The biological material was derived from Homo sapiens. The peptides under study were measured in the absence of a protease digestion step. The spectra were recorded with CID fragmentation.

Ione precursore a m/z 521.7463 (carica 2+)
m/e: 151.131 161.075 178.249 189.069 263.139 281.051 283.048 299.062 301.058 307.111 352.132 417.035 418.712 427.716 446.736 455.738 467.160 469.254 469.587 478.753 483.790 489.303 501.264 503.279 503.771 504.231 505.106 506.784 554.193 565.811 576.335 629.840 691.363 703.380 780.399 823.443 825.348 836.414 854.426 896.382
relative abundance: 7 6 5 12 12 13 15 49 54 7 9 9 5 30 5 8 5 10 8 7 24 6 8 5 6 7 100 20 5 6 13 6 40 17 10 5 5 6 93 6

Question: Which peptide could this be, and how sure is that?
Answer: GMYDSSLAAK, 99%

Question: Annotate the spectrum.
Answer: [(854.426, "y8"), (691.363, "y7"), (427.716, "y8^2+"), (576.335, "y6"), (189.069, "b2"), (352.132, "b3"), (836.414, "y8-H2O"), (896.382, "b9"), (489.303, "y5"), (161.075, "a2"), (467.160, "b4"), (418.712, "y8-H2O^2+"), (825.348, "b8"), (554.193, "b5")]

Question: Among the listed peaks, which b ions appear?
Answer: b2, b3, b4, b5, b8 and b9.